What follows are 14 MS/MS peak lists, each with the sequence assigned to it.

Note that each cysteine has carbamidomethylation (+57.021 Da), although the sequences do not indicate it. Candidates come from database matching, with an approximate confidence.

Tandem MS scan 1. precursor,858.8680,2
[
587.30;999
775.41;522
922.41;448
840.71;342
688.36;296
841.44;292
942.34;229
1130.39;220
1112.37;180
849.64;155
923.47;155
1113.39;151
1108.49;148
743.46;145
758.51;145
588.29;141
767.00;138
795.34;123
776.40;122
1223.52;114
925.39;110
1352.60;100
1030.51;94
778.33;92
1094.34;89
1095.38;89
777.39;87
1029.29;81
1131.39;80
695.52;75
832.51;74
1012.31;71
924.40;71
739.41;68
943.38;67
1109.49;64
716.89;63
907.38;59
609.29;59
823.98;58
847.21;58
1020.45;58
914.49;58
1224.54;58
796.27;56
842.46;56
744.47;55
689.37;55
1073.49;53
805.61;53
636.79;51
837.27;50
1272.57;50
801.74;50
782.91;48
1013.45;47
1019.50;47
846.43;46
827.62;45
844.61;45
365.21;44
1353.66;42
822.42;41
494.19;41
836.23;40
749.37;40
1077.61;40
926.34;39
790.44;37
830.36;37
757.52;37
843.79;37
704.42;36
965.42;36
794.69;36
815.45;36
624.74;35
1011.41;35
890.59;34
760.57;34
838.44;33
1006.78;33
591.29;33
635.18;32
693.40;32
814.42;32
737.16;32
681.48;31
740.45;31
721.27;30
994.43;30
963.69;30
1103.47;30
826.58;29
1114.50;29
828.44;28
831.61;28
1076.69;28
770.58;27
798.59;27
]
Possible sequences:
1. NSYEDWFSTPWER 99%
Peak identities: 365.21 b3, 494.19 b4, 587.30 y4, 588.29 y4 isotope, 591.29 b5-H2O, 609.29 b5, 688.36 y5, 689.37 y5 isotope, 758.51 y11(2+), 775.41 y6, 776.40 y6 isotope, 778.33 b6-NH3, 795.34 b6, 796.27 b6 isotope, 922.41 y7, 923.47 y7 isotope, 925.39 b7-NH3, 926.34 b7-NH3 isotope, 942.34 b7, 943.38 b7 isotope, 1011.41 b8-H2O, 1012.31 b8-NH3, 1013.45 b8-NH3 isotope, 1029.29 b8, 1108.49 y8, 1109.49 y8 isotope, 1112.37 b9-H2O, 1130.39 b9, 1131.39 b9 isotope, 1223.52 y9, 1224.54 y9 isotope, 1352.60 y10, 1353.66 y10 isotope

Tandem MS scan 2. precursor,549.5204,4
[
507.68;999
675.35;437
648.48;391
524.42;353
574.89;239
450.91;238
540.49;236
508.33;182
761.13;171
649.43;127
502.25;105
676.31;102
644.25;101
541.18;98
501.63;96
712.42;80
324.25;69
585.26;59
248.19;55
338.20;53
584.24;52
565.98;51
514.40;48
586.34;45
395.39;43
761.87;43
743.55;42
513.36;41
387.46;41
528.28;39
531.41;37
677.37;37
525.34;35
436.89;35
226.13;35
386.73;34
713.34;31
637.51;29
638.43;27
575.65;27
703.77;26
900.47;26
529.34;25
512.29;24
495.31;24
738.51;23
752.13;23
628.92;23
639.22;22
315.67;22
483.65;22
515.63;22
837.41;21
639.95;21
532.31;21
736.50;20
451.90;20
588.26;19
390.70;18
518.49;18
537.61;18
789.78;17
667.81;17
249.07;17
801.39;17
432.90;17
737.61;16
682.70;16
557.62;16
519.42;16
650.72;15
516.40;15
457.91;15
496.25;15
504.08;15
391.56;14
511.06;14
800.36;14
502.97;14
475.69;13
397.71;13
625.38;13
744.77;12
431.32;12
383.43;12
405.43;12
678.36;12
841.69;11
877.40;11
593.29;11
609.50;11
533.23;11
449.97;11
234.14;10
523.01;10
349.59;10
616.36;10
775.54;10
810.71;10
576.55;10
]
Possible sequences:
1. LREEFPQFTPDKQSEDTK 99%
Peak identities: 248.19 y2, 450.91 b7(2+), 507.68 y13(3+), 524.42 y9(2+) or b8(2+), 528.28 b4, 574.89 y10(2+) or b9(2+), 648.48 y11(2+), 675.35 b5, 676.31 b5 isotope, 712.42 y12(2+), 761.13 y13(2+), 900.47 b7

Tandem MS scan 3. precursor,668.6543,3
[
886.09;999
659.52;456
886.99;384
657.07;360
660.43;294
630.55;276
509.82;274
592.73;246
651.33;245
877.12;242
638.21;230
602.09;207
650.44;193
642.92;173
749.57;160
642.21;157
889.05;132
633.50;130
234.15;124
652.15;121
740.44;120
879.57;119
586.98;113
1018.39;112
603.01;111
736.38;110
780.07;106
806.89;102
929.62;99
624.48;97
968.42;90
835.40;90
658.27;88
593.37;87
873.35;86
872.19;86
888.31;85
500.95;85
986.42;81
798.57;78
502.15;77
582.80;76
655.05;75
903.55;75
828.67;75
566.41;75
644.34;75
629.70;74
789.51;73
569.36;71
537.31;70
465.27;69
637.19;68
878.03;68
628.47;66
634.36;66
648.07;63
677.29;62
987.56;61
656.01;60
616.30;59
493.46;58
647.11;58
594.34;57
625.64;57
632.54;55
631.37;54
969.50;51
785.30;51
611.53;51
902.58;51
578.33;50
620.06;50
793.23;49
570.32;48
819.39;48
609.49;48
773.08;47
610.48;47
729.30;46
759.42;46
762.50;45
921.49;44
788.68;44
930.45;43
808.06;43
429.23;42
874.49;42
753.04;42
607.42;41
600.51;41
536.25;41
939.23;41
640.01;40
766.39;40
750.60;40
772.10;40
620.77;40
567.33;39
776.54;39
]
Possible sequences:
1. DLYDHTKLPEDEKADSK 99%
Peak identities: 234.15 y2, 509.82 y9(2+), 592.73 y15(3+), 630.55 y11(2+) or y16(3+), 644.34 b5, 677.29 y6, 749.57 y13(2+), 806.89 y14(2+), 873.35 b7, 874.49 b7 isotope, 877.12 b15-H2O(2+), 879.57 y15-H2O(2+), 886.09 b15(2+), 888.31 y15(2+), 921.49 y8, 929.62 b16(2+), 986.42 b8, 987.56 b8 isotope, 1018.39 y9

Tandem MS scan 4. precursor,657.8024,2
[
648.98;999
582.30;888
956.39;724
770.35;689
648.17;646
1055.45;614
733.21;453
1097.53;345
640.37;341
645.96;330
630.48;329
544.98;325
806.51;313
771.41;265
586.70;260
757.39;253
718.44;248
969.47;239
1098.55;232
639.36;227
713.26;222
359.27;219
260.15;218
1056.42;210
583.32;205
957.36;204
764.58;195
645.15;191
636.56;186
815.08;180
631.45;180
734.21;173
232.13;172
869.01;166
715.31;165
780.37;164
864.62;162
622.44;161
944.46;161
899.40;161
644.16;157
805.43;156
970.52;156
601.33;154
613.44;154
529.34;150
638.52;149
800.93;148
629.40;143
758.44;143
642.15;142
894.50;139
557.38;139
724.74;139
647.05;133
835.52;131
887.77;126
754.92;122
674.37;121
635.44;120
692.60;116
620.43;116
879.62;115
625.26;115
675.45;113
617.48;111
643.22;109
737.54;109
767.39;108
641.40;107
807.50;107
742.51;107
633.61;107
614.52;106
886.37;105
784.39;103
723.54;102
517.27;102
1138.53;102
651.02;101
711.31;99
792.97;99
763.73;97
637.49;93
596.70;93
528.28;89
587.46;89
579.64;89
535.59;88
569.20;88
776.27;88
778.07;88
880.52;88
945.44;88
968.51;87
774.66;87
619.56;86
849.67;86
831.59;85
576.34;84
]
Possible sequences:
1. CVVGEGMPFYR 99%
Peak identities: 232.13 a2, 260.15 b2, 359.27 b3, 582.30 y4, 583.32 y4 isotope, 648.98 precursor-H2O(2+), 713.26 y5, 733.21 b7, 734.21 b7 isotope, 770.35 y6, 771.41 y6 isotope, 899.40 y7, 956.39 y8, 957.36 y8 isotope, 1055.45 y9, 1056.42 y9 isotope

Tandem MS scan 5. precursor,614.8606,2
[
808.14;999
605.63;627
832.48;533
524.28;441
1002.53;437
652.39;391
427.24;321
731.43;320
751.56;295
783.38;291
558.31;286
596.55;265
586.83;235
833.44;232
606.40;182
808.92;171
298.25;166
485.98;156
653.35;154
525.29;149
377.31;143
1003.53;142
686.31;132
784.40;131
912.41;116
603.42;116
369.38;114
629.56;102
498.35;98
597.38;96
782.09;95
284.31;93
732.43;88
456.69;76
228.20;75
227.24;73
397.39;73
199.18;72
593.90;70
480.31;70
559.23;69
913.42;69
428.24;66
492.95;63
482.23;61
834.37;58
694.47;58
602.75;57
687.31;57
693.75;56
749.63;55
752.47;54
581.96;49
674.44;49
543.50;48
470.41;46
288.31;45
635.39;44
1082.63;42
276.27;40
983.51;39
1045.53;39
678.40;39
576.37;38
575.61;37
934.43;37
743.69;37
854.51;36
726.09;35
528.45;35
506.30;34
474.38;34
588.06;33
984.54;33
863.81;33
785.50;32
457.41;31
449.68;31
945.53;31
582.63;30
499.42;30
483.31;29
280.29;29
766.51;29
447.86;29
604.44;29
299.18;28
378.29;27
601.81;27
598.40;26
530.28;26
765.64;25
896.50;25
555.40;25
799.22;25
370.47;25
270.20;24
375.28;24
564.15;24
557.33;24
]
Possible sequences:
1. LLGLTGAEVEVK 99%
Peak identities: 199.18 a2, 227.24 b2, 228.20 y2-H2O, 284.31 b3, 369.38 a4, 375.28 y3, 397.39 b4, 470.41 a5, 474.38 y4, 480.31 b5-H2O, 498.35 b5, 499.42 b5 isotope, 555.40 b6, 558.31 y11(2+), 603.42 y5, 604.44 y5 isotope, 605.63 precursor-H2O(2+), 674.44 y6, 731.43 y7, 732.43 y7 isotope, 832.48 y8, 833.44 y8 isotope, 854.51 b9, 945.53 y9, 983.51 b10, 1002.53 y10, 1003.53 y10 isotope, 1082.63 b11

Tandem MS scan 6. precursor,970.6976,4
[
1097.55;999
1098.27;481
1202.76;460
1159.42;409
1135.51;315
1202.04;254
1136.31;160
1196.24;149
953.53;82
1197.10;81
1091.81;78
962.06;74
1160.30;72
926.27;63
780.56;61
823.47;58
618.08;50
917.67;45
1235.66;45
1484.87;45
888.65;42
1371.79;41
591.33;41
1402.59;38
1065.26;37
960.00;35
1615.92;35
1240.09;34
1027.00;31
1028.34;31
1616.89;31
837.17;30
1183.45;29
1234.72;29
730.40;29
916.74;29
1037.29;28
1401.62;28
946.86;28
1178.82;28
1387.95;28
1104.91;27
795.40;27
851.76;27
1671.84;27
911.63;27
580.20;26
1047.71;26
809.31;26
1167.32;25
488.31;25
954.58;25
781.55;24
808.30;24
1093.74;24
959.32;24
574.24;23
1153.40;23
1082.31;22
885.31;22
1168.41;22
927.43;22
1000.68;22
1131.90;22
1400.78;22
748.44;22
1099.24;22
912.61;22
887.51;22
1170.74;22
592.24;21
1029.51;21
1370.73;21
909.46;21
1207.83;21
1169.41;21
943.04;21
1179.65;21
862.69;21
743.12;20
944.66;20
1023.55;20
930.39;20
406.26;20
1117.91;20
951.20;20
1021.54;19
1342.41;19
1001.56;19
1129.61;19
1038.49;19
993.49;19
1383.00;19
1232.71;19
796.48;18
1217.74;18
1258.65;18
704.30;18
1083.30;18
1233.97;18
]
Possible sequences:
1. YLEANPDTSDGMSYKDFLCLPLDPDHGVLQPEDK 90%
Peak identities: 488.31 y4, 574.24 b5-NH3, 591.33 b5, 1097.55 y29(3+), 1135.51 y30(3+), 1196.24 y32-H2O(3+) or y32-NH3(3+), 1202.04 y32(3+), 1234.72 y11

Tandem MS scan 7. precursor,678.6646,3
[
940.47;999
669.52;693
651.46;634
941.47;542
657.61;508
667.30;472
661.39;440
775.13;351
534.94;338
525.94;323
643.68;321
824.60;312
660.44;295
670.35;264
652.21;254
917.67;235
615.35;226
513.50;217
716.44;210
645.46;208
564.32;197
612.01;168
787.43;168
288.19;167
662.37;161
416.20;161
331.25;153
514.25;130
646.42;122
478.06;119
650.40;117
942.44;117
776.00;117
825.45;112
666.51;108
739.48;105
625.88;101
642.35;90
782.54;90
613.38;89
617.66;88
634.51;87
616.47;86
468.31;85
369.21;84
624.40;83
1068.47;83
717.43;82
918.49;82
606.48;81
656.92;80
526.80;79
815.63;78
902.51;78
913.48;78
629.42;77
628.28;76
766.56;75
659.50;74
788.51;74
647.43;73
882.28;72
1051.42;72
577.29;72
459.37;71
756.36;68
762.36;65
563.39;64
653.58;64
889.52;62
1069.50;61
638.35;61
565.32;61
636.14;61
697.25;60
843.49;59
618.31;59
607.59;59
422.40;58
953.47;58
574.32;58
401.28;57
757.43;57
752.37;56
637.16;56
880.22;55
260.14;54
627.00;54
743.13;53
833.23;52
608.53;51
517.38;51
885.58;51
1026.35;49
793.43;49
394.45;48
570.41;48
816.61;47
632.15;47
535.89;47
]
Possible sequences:
1. EAGEVAKDM[+15.9949]ANDAAADALKK 99%
Peak identities: 369.21 b4-H2O, 459.37 y4, 468.31 b5-H2O, 574.32 y5, 615.35 b12-H2O(2+), 624.40 b12(2+), 645.46 y6, 667.30 b7-H2O, 716.44 y7, 717.43 y7 isotope, 739.48 y14(2+), 775.13 y15(2+), 787.43 y8, 824.60 y16(2+), 902.51 y9, 917.67 y18(2+)

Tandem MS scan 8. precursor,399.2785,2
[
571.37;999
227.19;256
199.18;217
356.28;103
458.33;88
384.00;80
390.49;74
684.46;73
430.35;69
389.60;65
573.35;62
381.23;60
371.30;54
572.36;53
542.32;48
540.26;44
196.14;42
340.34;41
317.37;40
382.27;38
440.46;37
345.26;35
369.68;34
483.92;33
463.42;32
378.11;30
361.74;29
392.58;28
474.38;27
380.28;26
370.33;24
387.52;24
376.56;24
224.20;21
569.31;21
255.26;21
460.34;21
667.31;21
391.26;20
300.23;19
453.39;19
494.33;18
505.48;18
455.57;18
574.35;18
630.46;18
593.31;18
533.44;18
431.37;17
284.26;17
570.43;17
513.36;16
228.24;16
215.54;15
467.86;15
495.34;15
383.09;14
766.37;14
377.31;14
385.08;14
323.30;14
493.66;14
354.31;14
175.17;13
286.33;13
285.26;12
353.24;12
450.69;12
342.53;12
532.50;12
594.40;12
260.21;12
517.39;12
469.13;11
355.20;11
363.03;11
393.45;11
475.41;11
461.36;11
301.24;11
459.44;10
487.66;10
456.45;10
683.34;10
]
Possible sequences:
1. ILLLPTK 90%
Peak identities: 199.18 a2, 227.19 b2, 340.34 b3, 345.26 y3, 458.33 y4, 459.44 y4 isotope, 571.37 y5, 572.36 y5 isotope, 684.46 y6

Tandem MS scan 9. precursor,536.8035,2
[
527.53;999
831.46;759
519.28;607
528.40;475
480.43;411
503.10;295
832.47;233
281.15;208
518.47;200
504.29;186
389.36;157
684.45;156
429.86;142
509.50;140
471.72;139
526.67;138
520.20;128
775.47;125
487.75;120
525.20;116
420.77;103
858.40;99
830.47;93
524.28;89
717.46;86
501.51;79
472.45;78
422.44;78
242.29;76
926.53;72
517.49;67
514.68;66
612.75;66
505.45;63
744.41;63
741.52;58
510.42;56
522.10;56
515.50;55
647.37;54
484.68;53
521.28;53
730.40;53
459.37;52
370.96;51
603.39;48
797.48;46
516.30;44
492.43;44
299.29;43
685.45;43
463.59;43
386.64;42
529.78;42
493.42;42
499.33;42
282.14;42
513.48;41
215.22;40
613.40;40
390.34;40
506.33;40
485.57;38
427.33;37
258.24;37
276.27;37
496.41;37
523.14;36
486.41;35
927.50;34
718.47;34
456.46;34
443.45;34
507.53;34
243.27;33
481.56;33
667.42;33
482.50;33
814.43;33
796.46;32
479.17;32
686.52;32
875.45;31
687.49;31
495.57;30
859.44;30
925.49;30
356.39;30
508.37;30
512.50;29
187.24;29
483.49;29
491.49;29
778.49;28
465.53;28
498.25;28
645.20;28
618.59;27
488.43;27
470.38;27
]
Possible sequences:
1. IKNNVDLEK 99%
Peak identities: 242.29 b2, 258.24 y2-H2O, 276.27 y2, 356.39 b3, 389.36 y3, 390.34 y3 isotope, 470.38 b4, 480.43 y8(2+), 504.29 y4, 505.45 y4 isotope, 527.53 precursor-H2O(2+), 603.39 y5, 667.42 b6-NH3, 684.45 b6, 685.45 b6 isotope, 717.46 y6, 718.47 y6 isotope, 797.48 b7, 814.43 y7-NH3, 831.46 y7, 832.47 y7 isotope, 926.53 b8, 927.50 b8 isotope

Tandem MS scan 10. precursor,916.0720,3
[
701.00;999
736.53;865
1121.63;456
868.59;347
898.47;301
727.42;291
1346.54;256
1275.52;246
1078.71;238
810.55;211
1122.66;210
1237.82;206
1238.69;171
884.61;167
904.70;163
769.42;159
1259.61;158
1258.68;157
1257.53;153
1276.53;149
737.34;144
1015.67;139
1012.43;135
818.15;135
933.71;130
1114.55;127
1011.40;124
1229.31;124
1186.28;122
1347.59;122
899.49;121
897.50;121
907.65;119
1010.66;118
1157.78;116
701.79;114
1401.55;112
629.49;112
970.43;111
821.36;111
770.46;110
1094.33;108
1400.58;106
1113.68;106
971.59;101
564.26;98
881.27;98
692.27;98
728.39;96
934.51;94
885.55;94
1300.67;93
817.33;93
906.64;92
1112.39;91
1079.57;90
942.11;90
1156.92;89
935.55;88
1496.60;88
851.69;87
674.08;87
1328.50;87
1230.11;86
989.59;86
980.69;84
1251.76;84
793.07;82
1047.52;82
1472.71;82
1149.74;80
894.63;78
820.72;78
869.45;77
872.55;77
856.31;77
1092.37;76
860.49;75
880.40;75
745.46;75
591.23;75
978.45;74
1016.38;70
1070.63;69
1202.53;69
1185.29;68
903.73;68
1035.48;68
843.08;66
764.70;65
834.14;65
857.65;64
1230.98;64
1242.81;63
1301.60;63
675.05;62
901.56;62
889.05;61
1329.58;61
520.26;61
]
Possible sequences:
1. VDYAAASDAFTYAPEGFNEYFNQR 99%
Peak identities: 520.26 b5, 564.26 y4, 591.23 b6, 674.08 b13(2+), 701.00 y11(2+), 727.42 y5, 728.39 y5 isotope, 736.53 y12(2+), 818.15 y13(2+), 856.31 y6, 868.59 y14(2+), 889.05 b17(2+), 942.11 y15(2+), 970.43 y7, 1010.66 b19(2+), 1011.40 b10, 1078.71 y18(2+), 1112.39 b11, 1149.74 y20(2+), 1185.29 y21(2+), 1275.52 b12, 1276.53 b12 isotope, 1346.54 b13, 1347.59 b13 isotope, 1400.58 y11, 1401.55 y11 isotope

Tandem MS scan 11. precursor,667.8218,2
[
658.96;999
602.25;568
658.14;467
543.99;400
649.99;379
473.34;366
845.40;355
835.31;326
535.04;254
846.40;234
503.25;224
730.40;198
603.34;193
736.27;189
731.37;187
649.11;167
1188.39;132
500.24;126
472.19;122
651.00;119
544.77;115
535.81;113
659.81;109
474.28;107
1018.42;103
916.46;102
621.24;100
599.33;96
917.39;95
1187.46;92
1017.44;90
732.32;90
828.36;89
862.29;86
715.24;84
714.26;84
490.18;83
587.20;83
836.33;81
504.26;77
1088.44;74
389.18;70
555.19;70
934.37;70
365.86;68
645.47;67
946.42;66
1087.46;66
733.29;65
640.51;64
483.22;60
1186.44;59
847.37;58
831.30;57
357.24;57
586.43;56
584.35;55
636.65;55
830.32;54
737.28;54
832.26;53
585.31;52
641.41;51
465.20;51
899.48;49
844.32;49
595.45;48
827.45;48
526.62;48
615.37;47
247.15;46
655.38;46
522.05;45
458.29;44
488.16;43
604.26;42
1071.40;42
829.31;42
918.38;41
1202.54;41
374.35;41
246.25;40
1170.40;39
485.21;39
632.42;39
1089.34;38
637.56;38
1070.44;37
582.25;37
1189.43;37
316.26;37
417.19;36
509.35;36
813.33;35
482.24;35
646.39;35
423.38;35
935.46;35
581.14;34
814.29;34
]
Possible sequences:
1. [-17.0265]-QNYTDKEGQLR 99%
Peak identities: 389.18 b3, 472.19 b4-H2O, 473.34 y4, 474.28 y4 isotope, 490.18 b4, 584.35 y5-H2O, 587.20 b5-H2O, 602.25 y5, 603.34 y5 isotope, 658.96 precursor-H2O(2+), 715.24 b6-H2O, 730.40 y6, 827.45 y7-H2O, 828.36 y7-NH3, 829.31 y7-NH3 isotope, 844.32 b7-H2O, 845.40 y7, 846.40 y7 isotope, 862.29 b7, 946.42 y8

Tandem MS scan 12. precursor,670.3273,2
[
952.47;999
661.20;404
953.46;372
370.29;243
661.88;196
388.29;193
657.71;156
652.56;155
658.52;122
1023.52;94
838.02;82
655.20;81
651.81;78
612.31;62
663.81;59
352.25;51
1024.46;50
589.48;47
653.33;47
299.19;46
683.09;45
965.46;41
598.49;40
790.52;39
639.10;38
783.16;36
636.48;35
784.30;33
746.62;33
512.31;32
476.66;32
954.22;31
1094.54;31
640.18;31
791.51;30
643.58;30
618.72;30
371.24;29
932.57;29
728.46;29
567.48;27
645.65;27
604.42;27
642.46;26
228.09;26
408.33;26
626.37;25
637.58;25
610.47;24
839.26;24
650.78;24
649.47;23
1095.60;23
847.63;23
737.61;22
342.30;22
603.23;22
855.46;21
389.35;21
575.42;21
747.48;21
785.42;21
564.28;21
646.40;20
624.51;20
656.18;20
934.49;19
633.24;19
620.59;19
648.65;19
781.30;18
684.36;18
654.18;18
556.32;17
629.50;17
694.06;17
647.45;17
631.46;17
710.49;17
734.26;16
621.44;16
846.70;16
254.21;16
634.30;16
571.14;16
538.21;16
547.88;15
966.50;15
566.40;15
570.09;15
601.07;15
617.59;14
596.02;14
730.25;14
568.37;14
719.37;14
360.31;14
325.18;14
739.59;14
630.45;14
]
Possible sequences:
1. SGTAAPATAGFSSSK 99%
Peak identities: 228.09 b3-H2O, 299.19 b4-H2O, 370.29 b5-H2O, 371.24 b5-H2O isotope, 388.29 b5, 389.35 b5 isotope, 408.33 y4, 612.31 y6, 661.20 precursor-H2O(2+), 728.46 b9, 855.46 y9, 932.57 b11, 952.47 y10, 953.46 y10 isotope, 1023.52 y11, 1024.46 y11 isotope, 1094.54 y12, 1095.60 y12 isotope

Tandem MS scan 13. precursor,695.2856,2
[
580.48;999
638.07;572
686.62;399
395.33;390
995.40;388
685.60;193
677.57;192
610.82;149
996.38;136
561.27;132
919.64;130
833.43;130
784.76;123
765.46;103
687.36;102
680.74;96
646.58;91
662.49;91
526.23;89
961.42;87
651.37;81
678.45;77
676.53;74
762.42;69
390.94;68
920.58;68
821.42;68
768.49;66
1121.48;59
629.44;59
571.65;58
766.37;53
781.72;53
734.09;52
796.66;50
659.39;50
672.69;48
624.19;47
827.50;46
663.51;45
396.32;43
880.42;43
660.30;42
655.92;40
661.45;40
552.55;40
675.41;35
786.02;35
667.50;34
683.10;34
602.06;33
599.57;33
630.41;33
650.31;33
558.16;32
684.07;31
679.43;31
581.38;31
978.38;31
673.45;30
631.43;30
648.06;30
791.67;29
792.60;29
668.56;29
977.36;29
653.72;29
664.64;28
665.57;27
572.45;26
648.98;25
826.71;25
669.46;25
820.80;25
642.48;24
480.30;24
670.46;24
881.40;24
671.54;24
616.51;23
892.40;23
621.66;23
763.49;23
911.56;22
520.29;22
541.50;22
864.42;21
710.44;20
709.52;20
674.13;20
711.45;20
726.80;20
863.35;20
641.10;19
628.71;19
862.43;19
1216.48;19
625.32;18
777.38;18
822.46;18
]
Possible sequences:
1. DDSYERNDYGR 95%
Peak identities: 395.33 y3, 396.32 y3 isotope, 580.48 y9(2+), 624.19 y5, 625.32 y5 isotope, 638.07 y10(2+), 686.62 precursor-H2O(2+), 762.42 y6-H2O, 862.43 b7-H2O, 863.35 b7-NH3, 880.42 b7, 881.40 b7 isotope, 892.40 y7-NH3, 977.36 b8-H2O, 978.38 b8-NH3, 995.40 b8, 996.38 b8 isotope

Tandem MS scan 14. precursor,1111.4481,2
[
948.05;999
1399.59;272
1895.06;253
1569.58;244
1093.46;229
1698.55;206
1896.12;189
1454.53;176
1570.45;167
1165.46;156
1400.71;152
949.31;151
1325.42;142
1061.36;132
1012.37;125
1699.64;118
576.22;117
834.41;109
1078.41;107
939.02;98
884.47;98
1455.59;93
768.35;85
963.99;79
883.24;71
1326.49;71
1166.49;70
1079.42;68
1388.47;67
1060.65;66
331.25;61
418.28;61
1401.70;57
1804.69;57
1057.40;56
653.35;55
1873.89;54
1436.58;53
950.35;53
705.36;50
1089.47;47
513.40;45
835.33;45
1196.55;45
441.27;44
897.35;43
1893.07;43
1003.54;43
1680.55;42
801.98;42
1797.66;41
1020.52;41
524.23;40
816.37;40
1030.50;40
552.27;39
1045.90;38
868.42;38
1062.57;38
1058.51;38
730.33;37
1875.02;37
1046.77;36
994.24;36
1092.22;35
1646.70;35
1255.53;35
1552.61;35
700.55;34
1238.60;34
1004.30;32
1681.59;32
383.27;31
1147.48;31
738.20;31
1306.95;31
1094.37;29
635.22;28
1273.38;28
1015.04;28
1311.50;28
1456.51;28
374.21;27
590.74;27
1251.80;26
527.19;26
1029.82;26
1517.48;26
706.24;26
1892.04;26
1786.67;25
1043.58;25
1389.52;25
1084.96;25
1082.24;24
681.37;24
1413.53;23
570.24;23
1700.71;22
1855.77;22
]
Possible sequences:
1. TPEPVEDECSEDEESASPSK 99%
Peak identities: 331.25 y3, 418.28 y4, 524.23 b5, 576.22 y6, 635.22 b6-H2O, 653.35 b6, 705.36 y7, 706.24 y7 isotope, 768.35 b7, 816.37 y8-H2O, 834.41 y8, 835.33 y8 isotope, 897.35 b8, 939.02 y17-H2O(2+), 948.05 y17(2+), 949.31 y9, 950.35 y9 isotope, 1012.37 y18(2+), 1057.40 b9, 1058.51 b9 isotope, 1061.36 y10-NH3 or y19(2+), 1078.41 y10, 1079.42 y10 isotope, 1147.48 y11-H2O, 1165.46 y11, 1166.49 y11 isotope, 1255.53 b11-H2O, 1273.38 b11, 1325.42 y12, 1326.49 y12 isotope, 1388.47 b12, 1389.52 b12 isotope, 1436.58 y13-H2O, 1454.53 y13, 1455.59 y13 isotope, 1517.48 b13, 1552.61 y14-NH3, 1569.58 y14, 1570.45 y14 isotope, 1646.70 b14, 1680.55 y15-H2O, 1698.55 y15, 1699.64 y15 isotope, 1786.67 b16-H2O, 1797.66 y16, 1804.69 b16

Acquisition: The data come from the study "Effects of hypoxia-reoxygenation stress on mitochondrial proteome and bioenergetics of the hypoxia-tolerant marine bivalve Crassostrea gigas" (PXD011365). The origin of the sample is Magallana gigas. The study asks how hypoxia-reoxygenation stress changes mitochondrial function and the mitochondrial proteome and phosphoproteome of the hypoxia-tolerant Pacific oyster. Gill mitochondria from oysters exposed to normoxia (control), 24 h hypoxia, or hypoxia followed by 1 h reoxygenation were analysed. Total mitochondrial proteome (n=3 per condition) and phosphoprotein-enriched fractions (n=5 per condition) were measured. Gill mitochondria isolated; total proteins separated by 1D PAGE and in-gel trypsin digested (LTQ Orbitrap Classic), or phosphoproteins enriched with Pro-Q Diamond, short 1D PAGE cleanup, in-gel digestion, StageTips; C18 nanoLC, data-dependent CID MS/MS on LTQ Orbitrap Velos. Protein digestion was performed with trypsin. Fragment m/z values are accurate only to about 0.5.